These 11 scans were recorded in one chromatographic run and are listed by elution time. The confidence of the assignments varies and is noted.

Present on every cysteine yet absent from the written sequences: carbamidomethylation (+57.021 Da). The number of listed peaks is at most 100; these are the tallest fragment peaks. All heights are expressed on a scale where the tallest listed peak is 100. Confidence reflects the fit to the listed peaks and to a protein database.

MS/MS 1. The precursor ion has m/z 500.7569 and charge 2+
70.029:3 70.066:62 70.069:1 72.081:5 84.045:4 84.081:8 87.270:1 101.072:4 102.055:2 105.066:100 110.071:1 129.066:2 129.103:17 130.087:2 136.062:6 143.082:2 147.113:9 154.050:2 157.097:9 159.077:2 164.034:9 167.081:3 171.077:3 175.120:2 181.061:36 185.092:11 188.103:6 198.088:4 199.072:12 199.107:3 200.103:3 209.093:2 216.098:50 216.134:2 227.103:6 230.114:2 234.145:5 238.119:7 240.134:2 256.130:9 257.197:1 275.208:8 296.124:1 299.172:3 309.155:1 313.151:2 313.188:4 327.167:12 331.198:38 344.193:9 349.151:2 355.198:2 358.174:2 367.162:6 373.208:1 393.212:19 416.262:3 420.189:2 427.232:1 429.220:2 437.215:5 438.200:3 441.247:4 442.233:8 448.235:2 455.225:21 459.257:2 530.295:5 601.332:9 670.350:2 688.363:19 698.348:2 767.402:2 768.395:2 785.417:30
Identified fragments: 147.11 -> y1 +K | 234.15 -> y2 +S | 331.20 -> y3 +P | 459.26 -> y4 +Q | 530.30 -> y5 +A | 601.33 -> y6 +A | 688.36 -> y7 +S | 785.42 -> y8 +P | 393.21 -> y8++ | 216.10 -> b2 +SQ | 313.15 -> b3 +P | 129.10 -> y1-H2O | 130.09 -> y1-NH3 | 216.13 -> y2-H2O | 313.19 -> y3-H2O | 441.25 -> y4-H2O | 442.23 -> y4-NH3 | 670.35 -> y7-H2O | 767.40 -> y8-H2O | 768.40 -> y8-NH3 | 448.24 -> y9-H2O++ | 198.09 -> b2-H2O | 199.07 -> b2-NH3 | 296.12 -> b3-NH3 | 188.10 -> a2 | 143.08 -> internal AA | 157.10 -> internal PS-CO | 159.08 -> internal SA | 167.08 -> internal PS-H2O | 185.09 -> internal PS | 200.10 -> internal AQ | 230.11 -> internal SAA | 238.12 -> internal PSA-H2O | 256.13 -> internal PSA | 327.17 -> internal PSAA | 358.17 -> internal SAAQ | 455.23 -> internal PSAAQ | 70.07 -> imm(P) | 84.05 -> imm(Q-NH3) | 84.08 -> imm(K-NH3) | 101.07 -> imm(Q)
Proposed sequence: SQPSAAQPSK
Reliability: high, 99%
Theoretical neutral mass: 999.4985 Da | Precursor mass error: +0.7 ppm | Matched intensity: 64% | Cleavages seen: 8 of 9 | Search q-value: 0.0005 | Protein match: Synaptopodin-2 (SYNPO2, Q9UMS6) | Protein positions: 940-949

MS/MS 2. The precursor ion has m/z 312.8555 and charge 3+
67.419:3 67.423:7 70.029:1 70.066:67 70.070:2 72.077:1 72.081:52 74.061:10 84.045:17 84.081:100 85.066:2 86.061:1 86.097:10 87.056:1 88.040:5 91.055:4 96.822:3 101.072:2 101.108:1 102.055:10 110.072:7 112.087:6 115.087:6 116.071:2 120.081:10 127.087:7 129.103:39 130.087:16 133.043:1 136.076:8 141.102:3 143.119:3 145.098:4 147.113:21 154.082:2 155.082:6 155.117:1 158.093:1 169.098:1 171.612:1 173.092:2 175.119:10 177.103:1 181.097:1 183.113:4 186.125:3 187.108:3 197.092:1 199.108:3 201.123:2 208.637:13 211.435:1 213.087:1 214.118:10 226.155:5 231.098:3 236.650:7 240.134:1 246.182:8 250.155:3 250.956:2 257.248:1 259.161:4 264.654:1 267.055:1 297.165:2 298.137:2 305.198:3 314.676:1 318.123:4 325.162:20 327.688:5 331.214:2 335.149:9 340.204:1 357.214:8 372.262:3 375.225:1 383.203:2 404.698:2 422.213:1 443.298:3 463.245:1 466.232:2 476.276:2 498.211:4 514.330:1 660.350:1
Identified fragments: 147.11 -> y1 +K | 74.06 -> y1++ | 246.18 -> y2 +V | 375.23 -> y3 +E | 476.28 -> y4 +T | 129.10 -> b2++ +KK | 130.09 -> y1-NH3 | 357.21 -> y3-H2O | 101.11 -> a1 | 72.08 -> imm(V) | 84.05 -> imm(E-H2O) | 84.08 -> imm(K-NH3) | 102.06 -> imm(E) | 120.08 -> imm(F)
Proposed sequence: KKGFTEVK
Reliability: fairly high, 95%
Theoretical neutral mass: 935.5440 Da | Precursor mass error: +0.7 ppm | Matched intensity: 48% | Cleavages seen: 5 of 7 | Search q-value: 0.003 | Protein match: Caldesmon (CALD1, Q05682) | Protein positions: 485-492

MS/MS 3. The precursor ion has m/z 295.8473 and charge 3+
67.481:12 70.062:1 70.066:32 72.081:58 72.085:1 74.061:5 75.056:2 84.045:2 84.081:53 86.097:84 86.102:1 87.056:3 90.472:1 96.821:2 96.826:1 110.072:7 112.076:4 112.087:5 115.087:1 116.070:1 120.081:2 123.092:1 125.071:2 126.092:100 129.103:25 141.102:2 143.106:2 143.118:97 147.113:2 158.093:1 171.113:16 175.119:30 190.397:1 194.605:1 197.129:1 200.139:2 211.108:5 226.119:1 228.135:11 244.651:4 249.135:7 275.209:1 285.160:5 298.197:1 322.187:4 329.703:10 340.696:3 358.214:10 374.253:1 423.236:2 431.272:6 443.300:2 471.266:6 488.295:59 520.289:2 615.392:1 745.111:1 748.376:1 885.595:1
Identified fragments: 147.11 -> y1 +K | 74.06 -> y1++ | 431.27 -> y4 +AGR | 329.70 -> y6++ +VQ | 358.21 -> y7++ +G | 171.11 -> b2 +GL | 228.14 -> b3 +G | 129.10 -> y1-H2O | 143.12 -> a2 | 200.14 -> a3 | 72.08 -> imm(V) | 84.05 -> imm(Q-NH3) | 84.08 -> imm(K-NH3) | 86.10 -> imm(L/I) | 112.09 -> imm(R-NH3)
Proposed sequence: GLGVQAGRK
Reliability: fairly high, 85%
Theoretical neutral mass: 884.5192 Da | Precursor mass error: +1.0 ppm | Matched intensity: 54% | Cleavages seen: 4 of 8 | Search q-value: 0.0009 | Protein match: Melanoma-associated antigen E1 (MAGEE1, Q9HCI5) | Protein positions: 863-871

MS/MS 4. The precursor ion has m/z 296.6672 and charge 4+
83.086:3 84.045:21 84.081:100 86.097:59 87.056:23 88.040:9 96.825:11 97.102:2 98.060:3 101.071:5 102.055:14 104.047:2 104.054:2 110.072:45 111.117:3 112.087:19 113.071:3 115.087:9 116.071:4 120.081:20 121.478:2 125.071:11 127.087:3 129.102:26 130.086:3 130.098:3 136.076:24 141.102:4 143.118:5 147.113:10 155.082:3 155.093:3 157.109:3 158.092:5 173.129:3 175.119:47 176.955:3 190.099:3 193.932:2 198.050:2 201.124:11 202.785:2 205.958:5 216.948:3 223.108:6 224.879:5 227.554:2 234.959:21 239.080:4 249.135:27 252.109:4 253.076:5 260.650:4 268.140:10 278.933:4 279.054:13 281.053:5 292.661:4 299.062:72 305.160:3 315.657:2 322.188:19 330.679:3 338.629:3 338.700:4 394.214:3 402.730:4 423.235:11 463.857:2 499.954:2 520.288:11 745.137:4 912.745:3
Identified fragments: 175.12 -> y1 +R | 322.19 -> y2 +F | 423.24 -> y3 +T | 520.29 -> y4 +P | 260.65 -> y4++ | 338.70 -> y5++ +R | 402.73 -> y6++ +Q | 157.11 -> y1-H2O | 158.09 -> y1-NH3 | 305.16 -> y2-NH3 | 394.21 -> y6-NH3++ | 249.14 -> b2-NH3 | 125.07 -> b2-NH3++ | 84.05 -> imm(Q-NH3) | 84.08 -> imm(K-NH3) | 87.06 -> imm(N) | 101.07 -> imm(Q) | 110.07 -> imm(H) | 112.09 -> imm(R-NH3) | 120.08 -> imm(F)
Proposed sequence: KHNQRPTFR
Reliability: high, 99%
Theoretical neutral mass: 1182.6370 Da | Precursor mass error: +2.3 ppm | Matched intensity: 48% | Cleavages seen: 6 of 8 | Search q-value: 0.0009 | Protein match: Filamin-A (FLNA, P21333) | Protein positions: 92-100

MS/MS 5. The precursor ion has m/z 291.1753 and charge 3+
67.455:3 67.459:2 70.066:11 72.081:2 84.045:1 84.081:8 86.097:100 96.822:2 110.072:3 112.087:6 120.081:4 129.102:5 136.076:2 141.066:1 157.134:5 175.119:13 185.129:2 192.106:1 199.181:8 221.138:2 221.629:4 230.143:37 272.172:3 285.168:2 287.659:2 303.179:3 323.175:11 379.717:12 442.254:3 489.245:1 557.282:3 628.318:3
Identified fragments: 175.12 -> y1 +R | 230.14 -> y3++ +QR | 287.66 -> y4++ +D | 192.11 -> y4+++ | 323.18 -> y5++ +A | 379.72 -> y6++ +L | 442.25 -> y3-NH3 | 221.63 -> y3-NH3++ | 557.28 -> y4-NH3 | 628.32 -> y5-NH3 | 199.18 -> a2 | 285.17 -> precursor-H2O+++ | 157.13 -> internal LA-CO | 185.13 -> internal LA | 84.05 -> imm(Q-NH3) | 86.10 -> imm(L/I) | 112.09 -> imm(R-NH3)
Proposed sequence: LLADQRR
Reliability: fairly high, 95%
Theoretical neutral mass: 870.5035 Da | Precursor mass error: +0.6 ppm | Matched intensity: 80% | Cleavages seen: 5 of 6 | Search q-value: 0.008 | Protein match: Sorbin and SH3 domain-containing protein 1 (SORBS1, Q9BX66) | Protein positions: 740-746

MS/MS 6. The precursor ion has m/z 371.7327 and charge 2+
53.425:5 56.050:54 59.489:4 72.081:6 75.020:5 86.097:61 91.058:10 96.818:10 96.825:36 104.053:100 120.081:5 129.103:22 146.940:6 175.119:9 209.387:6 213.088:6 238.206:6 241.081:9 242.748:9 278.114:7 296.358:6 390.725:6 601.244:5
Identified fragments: none
Proposed sequence: not identified

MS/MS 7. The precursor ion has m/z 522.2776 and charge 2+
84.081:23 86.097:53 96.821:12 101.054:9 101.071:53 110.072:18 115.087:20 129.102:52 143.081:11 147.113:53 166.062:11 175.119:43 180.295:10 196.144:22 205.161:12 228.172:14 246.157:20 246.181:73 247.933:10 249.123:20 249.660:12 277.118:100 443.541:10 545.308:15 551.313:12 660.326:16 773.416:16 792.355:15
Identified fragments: 175.12 -> y1 +R | 246.16 -> y2 +A | 545.31 -> y5 +GLE | 660.33 -> y6 +D | 773.42 -> y7 +L | 143.08 -> b2 +AA | 115.09 -> a2 | 86.10 -> imm(L/I) | 101.07 -> imm(Q)
Proposed sequence: AAQLDGLEAR
Reliability: fairly high, 95%
Theoretical neutral mass: 1042.5407 Da | Precursor mass error: -0.1 ppm | Matched intensity: 33% | Cleavages seen: 6 of 9 | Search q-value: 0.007 | Protein match: Laminin subunit beta-2 (LAMB2, P55268) | Protein positions: 1770-1779

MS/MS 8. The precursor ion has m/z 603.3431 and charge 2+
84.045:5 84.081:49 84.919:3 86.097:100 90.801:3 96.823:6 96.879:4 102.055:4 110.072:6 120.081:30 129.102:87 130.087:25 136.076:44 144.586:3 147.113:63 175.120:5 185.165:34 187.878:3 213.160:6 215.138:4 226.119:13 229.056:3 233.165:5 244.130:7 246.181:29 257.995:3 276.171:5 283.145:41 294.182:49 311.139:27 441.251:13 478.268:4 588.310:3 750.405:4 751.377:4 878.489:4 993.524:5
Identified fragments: 147.11 -> y1 +K | 246.18 -> y2 +V | 750.41 -> y6 | 878.49 -> y7 +K | 993.52 -> y8 +D | 213.16 -> b2 +LV | 129.10 -> y1-H2O | 130.09 -> y1-NH3 | 185.17 -> a2 | 244.13 -> internal DK | 276.17 -> internal KF | 84.05 -> imm(E-H2O) | 84.08 -> imm(K-NH3) | 86.10 -> imm(L/I) | 102.06 -> imm(E) | 120.08 -> imm(F)
Proposed sequence: LVDKFLEDVK
Reliability: medium, 80%

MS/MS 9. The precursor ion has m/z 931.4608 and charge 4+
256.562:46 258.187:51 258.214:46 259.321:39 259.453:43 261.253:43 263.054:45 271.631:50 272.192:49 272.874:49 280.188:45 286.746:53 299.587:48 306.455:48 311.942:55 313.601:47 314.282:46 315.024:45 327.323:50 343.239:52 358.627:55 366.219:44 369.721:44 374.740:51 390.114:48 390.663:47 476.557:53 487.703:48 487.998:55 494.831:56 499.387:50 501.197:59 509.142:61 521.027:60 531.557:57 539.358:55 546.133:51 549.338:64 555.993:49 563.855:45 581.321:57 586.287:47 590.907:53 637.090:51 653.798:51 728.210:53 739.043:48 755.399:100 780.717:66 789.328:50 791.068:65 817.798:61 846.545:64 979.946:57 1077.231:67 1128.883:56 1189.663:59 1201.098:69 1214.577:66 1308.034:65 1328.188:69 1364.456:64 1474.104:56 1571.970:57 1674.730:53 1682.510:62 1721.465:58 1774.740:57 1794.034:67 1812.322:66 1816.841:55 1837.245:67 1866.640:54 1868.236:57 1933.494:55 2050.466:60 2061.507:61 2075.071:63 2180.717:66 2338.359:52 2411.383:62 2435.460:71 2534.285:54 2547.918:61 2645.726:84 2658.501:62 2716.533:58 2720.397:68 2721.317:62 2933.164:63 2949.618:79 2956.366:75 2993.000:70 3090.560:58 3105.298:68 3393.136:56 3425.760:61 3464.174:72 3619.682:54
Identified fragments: none
Proposed sequence: no reliable match

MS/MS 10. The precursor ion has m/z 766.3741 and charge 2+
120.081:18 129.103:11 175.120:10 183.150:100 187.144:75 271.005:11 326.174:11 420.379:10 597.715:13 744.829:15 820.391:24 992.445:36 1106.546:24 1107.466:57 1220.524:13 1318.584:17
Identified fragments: 175.12 -> y1 +R | 820.39 -> y6 | 992.45 -> y8 +GD | 1107.47 -> y9 +D | 187.14 -> a2 | 120.08 -> imm(F)
Proposed sequence: TIPIDGDFFSYTR
Reliability: fairly high, 90%
Theoretical neutral mass: 1530.7355 Da | Precursor mass error: -1.2 ppm | Matched intensity: 49% | Cleavages seen: 4 of 12 | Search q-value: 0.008 | Protein match: Aldehyde dehydrogenase, mitochondrial (ALDH2, P05091) | Protein positions: 160-172

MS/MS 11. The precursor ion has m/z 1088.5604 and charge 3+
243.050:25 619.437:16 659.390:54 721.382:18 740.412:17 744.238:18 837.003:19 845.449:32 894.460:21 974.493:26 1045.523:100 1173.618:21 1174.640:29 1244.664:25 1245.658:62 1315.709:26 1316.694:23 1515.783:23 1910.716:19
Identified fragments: 659.39 -> y6 | 845.45 -> y8 +AD | 974.49 -> y9 +E | 1045.52 -> y10 +A | 1173.62 -> y11 +K | 1244.66 -> y12 +A | 1315.71 -> y13 +A | 1515.78 -> y15 +EA | 721.38 -> b6 | 1245.66 -> b24++
Proposed sequence: VLEELHKAEDSLLAAEEAAAKAEADVASLNR
Reliability: fairly high, 90%
Theoretical neutral mass: 3262.6681 Da | Precursor mass error: -2.7 ppm | Matched intensity: 67% | Cleavages seen: 10 of 30 | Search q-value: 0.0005 | Protein match: Isoform 6 of Tropomyosin alpha-1 chain (TPM1, P09493-6) | Protein positions: 60-90

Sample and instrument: Taxonomy: Homo sapiens. Conditions of this sample: material: prostate tissue; clinical group: benign prostatic hyperplasia. Cleaved with trypsin. Instrument and fragmentation method: Q Exactive, HCD.